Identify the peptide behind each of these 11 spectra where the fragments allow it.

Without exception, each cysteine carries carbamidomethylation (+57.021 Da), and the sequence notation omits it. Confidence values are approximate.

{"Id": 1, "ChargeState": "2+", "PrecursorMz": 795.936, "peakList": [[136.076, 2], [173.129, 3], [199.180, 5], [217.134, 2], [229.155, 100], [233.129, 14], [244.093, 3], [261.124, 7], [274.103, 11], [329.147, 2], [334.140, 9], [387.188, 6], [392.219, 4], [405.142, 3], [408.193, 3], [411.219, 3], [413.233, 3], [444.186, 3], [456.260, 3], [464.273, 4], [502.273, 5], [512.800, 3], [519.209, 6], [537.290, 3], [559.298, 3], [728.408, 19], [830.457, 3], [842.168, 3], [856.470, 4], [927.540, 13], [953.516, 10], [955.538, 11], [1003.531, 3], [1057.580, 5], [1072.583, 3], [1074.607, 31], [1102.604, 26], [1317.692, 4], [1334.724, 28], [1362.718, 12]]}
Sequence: RGKAVTDQVFPYPL 0.90
Elemental formula: C74H115N19O20
Cleavages seen: 6 of 13
Order taken from the database: R1-D7, P13-L14
Assignments: {"immonium Y": 136.076, "y2": 229.155, "int. PY-CO": 233.129, "int. DQ": 244.093, "int. PY": 261.124, "int. AVTD": 387.188, "y3": 392.219, "int. FPY": 408.193, "b7": 728.408, "b8": 856.470, "a9": 927.540, "b9": 955.538, "a10": 1074.607, "b10": 1102.604, "a12": 1334.724, "b12": 1362.718}

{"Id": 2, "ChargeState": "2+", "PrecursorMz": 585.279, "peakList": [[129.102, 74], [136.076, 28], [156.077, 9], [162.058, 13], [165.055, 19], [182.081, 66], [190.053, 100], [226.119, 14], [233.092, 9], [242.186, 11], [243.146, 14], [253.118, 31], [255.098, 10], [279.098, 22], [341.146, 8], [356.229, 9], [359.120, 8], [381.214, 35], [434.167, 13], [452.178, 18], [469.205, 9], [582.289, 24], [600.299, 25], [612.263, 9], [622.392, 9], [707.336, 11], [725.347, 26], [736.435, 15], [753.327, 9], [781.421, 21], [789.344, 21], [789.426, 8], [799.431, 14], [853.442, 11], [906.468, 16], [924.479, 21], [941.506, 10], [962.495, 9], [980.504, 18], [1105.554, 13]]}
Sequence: [+42.0106]-M[+15.9949]EDNKIKAY 0.99
Elemental formula: C50H80N12O18S
Cleavages seen: 6 of 8
Order taken from the database: E2-D3, K5-I6
Assignments: {"immonium Y": 136.076, "a1": 162.058, "y1": 182.081, "b1": 190.053, "int. KI": 242.186, "int. NK": 243.146, "y2": 253.118, "b2-CH4SO": 255.098, "int. NKI": 356.229, "int. EDN": 359.120, "y3": 381.214, "b5-CH4SO": 612.263, "y5": 622.392, "b6-CH4SO": 725.347, "y6": 736.435, "b6": 789.344, "b7-CH4SO": 853.442, "b8-CH4SO": 924.479, "y8-H2O": 962.495, "y8": 980.504}

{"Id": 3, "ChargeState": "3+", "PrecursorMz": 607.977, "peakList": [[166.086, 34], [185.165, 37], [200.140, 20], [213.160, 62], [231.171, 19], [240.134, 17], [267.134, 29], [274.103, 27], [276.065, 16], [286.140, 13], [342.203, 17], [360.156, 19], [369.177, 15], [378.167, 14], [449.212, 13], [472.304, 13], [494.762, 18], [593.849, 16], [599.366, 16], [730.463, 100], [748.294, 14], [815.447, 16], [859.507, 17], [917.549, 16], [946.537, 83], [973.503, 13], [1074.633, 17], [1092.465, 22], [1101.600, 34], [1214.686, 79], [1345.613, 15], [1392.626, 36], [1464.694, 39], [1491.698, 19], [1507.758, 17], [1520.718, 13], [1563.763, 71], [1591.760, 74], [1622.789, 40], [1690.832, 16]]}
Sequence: AKDCGSEKSEPRFVVL 0.99
Elemental formula: C78H128N22O26S
Cleavages seen: 9 of 15
Order taken from the database: A1-K2, C4-E7, P11-R12, F13-V14
Assignments: {"b2": 200.140, "y2-H2O": 213.160, "y2": 231.171, "int. GSE": 274.103, "int. PRFVV": 599.366, "y6": 730.463, "b7": 748.294, "y7": 859.507, "y8": 946.537, "y9": 1074.633, "b10": 1092.465, "b12": 1345.613, "y13": 1507.758, "a14": 1563.763, "b14": 1591.760, "y14": 1622.789, "b15": 1690.832}

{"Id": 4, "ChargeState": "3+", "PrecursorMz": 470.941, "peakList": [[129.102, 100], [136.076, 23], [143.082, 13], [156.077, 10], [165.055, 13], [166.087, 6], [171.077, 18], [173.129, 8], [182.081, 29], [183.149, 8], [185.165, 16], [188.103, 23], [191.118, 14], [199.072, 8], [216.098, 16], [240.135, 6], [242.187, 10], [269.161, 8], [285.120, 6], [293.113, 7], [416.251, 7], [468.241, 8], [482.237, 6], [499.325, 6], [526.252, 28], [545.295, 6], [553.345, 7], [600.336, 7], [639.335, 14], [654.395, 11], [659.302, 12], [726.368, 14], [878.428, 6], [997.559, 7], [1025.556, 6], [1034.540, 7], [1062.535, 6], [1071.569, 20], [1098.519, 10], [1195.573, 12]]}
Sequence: VIKPIDKKAHDF 0.60
Assignments: {"y1": 166.087, "a2": 185.165}

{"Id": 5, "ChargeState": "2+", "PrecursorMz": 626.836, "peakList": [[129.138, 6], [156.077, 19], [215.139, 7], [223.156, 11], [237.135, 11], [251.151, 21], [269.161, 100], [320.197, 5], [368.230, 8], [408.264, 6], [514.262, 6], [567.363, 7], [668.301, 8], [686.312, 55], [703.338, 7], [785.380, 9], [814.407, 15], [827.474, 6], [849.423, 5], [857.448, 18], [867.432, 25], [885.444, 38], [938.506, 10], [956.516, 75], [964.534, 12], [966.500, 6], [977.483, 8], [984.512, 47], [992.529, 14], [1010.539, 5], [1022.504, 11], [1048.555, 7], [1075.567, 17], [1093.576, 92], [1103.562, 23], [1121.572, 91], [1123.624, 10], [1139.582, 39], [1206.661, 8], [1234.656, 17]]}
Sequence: ELRDGDKAVHL 0.99
Elemental formula: C53H89N17O18
Cleavages seen: 8 of 10
Order taken from the database: R3-D4, G5-D6
Assignments: {"a2": 215.139, "int. VH": 237.135, "y2-H2O": 251.151, "y2": 269.161, "y3": 368.230, "b4": 514.262, "y5": 567.363, "b6-H2O": 668.301, "b6": 686.312, "b7": 814.407, "a8": 857.448, "b8-H2O": 867.432, "b8": 885.444, "a9": 956.516, "b9-H2O": 966.500, "b9": 984.512, "y9-H2O": 992.529, "y9": 1010.539, "a10": 1093.576, "b10-H2O": 1103.562, "b10": 1121.572, "y10": 1123.624}

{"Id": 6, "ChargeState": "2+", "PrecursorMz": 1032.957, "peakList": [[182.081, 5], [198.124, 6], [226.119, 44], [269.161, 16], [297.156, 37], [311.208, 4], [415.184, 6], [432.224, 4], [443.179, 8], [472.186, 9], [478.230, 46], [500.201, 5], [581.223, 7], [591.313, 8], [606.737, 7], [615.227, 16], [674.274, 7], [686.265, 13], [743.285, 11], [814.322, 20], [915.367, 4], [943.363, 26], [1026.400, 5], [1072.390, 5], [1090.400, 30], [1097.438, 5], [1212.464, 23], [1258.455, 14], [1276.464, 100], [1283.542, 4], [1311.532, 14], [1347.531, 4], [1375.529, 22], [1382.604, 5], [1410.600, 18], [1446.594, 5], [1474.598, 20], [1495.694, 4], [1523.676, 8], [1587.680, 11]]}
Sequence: [-17.0265]-QGHHGDAGAEM[+15.9949]ADVVLPGAAY 0.99
Elemental formula: C88H129N25O31S
Cleavages seen: 14 of 20
Order taken from the database: Q1-H4, P17-A20
Assignments: {"y1": 182.081, "int. PGA": 226.119, "int. PGAA": 297.156, "a4": 415.184, "b4": 443.179, "b10++": 472.186, "y5": 478.230, "b5": 500.201, "b12++": 581.223, "y6": 591.313, "b6": 615.227, "b7": 686.265, "b8": 743.285, "b9": 814.322, "a10": 915.367, "b10": 943.363, "b11-CH4SO": 1026.400, "b11-H2O": 1072.390, "b11": 1090.400, "b12-CH4SO": 1097.438, "b13-CH4SO": 1212.464, "b13-H2O": 1258.455, "b13": 1276.464, "b14-CH4SO": 1311.532, "a14": 1347.531, "b14": 1375.529, "b15-CH4SO": 1410.600, "b15": 1474.598, "b16": 1587.680}

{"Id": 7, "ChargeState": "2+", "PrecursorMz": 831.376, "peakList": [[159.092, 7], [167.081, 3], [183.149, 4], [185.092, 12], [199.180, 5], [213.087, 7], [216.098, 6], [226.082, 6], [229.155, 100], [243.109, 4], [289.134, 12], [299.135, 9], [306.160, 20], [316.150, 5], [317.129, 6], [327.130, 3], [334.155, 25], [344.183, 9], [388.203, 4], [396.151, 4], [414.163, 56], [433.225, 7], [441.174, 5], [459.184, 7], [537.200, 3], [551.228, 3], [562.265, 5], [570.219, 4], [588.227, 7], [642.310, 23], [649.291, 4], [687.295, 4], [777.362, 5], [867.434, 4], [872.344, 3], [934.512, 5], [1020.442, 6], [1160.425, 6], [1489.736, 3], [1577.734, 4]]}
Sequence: WFVESQNEPSNDPL 0.99
Elemental formula: C74H104N18O26
Cleavages seen: 8 of 13
Order taken from the database: W1-F2, N7-E8, P9-N11, P13-L14
Assignments: {"immonium W": 159.092, "int. PS-H2O": 167.081, "int. PS": 185.092, "int. DP": 213.087, "int. SQ": 216.098, "y2": 229.155, "int. QN": 243.109, "int. PSN": 299.135, "a2": 306.160, "b2-H2O": 316.150, "int. NDP": 327.130, "b2": 334.155, "y3": 344.183, "int. PSND": 414.163, "b3": 433.225, "int. ESQN": 459.184, "b4": 562.265, "y6": 642.310, "b5": 649.291, "b6": 777.362, "b8": 1020.442}

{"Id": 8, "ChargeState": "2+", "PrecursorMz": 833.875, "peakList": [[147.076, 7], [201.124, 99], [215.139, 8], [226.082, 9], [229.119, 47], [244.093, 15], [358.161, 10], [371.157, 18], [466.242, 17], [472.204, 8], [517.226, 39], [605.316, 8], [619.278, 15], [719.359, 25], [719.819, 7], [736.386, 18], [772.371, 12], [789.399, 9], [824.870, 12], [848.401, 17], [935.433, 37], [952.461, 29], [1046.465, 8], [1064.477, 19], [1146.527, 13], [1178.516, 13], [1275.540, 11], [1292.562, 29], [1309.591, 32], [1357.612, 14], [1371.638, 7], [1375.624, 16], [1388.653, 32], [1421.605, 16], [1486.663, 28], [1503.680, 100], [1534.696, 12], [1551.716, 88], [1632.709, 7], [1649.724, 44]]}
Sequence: DLENNESENRRQY 0.99
Elemental formula: C66H103N23O28
Cleavages seen: 8 of 12
Order taken from the database: N5-E6, S7-E8, N9-R10, Q12-Y13
Assignments: {"a2": 201.124, "int. EN-H2O": 226.082, "b2": 229.119, "int. EN": 244.093, "b3": 358.161, "y3": 466.242, "b4": 472.204, "y4-NH3": 605.316, "y5-NH3": 719.359, "y11++": 719.819, "y5": 736.386, "p-H2O++": 824.870, "y6-NH3": 848.401, "y7-NH3": 935.433, "y7": 952.461, "y8-NH3": 1064.477, "y9-NH3": 1178.516, "y10-NH3": 1292.562, "y10": 1309.591, "b11": 1357.612, "y11-NH3": 1421.605, "y12-NH3": 1534.696, "y12": 1551.716}

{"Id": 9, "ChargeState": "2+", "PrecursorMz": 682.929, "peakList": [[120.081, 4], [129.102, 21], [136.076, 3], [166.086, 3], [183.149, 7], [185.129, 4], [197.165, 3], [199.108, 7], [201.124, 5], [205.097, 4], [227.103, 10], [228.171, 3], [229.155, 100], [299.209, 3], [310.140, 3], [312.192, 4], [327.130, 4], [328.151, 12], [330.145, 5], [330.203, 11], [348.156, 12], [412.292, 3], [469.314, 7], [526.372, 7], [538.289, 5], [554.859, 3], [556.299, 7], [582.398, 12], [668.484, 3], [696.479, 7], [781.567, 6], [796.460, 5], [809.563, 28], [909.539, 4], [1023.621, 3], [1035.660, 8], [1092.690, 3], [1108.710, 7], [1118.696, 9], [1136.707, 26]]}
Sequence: KVLGKGLLPETPL 0.99
Elemental formula: C64H113N15O17
Cleavages seen: 6 of 12
Order taken from the database: K1-V2, L3-K5, G6-L7, P9-E10, P12-L13
Assignments: {"int. TP": 199.108, "int. PE": 227.103, "b2": 228.171, "y2": 229.155, "int. LGK": 299.209, "int. PET-H2O": 310.140, "y3-H2O": 312.192, "int. PET": 328.151, "y3": 330.203, "int. KGLL": 412.292, "b5": 526.372, "y5-H2O": 538.289, "y5": 556.299, "a7": 668.484, "b7": 696.479, "a8": 781.567, "b8": 809.563, "b10": 1035.660, "a11": 1108.710, "b11-H2O": 1118.696, "b11": 1136.707}

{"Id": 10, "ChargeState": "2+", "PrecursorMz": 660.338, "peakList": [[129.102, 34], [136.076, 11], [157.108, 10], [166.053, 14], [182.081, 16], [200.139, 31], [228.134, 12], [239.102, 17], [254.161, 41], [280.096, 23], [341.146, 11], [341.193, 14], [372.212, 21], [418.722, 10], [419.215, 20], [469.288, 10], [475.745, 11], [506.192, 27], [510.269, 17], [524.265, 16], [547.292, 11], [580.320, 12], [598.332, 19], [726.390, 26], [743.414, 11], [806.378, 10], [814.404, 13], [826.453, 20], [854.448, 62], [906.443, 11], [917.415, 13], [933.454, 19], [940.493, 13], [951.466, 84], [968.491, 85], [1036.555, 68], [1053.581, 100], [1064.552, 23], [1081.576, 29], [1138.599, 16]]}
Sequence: RPSKEQQNIGY 0.99
Elemental formula: C56H90N18O19
Cleavages seen: 9 of 10
Order taken from the database: R1-P2
Assignments: {"immonium Y": 136.076, "y1": 182.081, "int. NI-CO": 200.139, "int. NI": 228.134, "y2": 239.102, "b2": 254.161, "b3": 341.193, "b7-H2O++": 418.722, "b7-NH3++": 419.215, "b4": 469.288, "b8-H2O++": 475.745, "b5-H2O": 580.320, "b5": 598.332, "b6": 726.390, "a7": 826.453, "b7": 854.448, "a8": 940.493, "b8-NH3": 951.466, "b8": 968.491, "a9": 1053.581, "b9-NH3": 1064.552, "b9": 1081.576, "b10": 1138.599}

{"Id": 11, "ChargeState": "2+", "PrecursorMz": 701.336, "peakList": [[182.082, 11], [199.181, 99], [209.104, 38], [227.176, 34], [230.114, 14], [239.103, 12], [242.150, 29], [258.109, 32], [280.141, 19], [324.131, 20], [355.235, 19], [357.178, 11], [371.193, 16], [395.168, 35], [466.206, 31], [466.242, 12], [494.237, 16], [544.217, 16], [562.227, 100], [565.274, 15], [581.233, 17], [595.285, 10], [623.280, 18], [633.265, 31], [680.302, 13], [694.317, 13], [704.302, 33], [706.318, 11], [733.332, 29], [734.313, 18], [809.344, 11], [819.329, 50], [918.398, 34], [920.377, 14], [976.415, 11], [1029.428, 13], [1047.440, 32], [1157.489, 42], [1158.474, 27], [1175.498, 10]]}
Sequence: ILQEVDAAHADGY 0.99
Elemental formula: C61H92N16O22
Cleavages seen: 9 of 12
Order taken from the database: H9-D11
Assignments: {"y1": 182.082, "a2": 199.181, "int. AH": 209.104, "b2": 227.176, "int. QE-CO": 230.114, "y2": 239.103, "int. LQ": 242.150, "int. QE": 258.109, "int. AAH": 280.141, "int. HAD": 324.131, "b3": 355.235, "int. QEV": 357.178, "int. LQE": 371.193, "int. DAAH": 395.168, "y5-H2O": 544.217, "y5": 562.227, "y6": 633.265, "y7": 704.302, "y8": 819.329, "y9": 918.398, "y10-H2O": 1029.428, "y10": 1047.440, "y11-H2O": 1157.489, "y11-NH3": 1158.474, "y11": 1175.498}

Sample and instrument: Taxonomy: Caenorhabditis elegans. Digestion: chymotrypsin.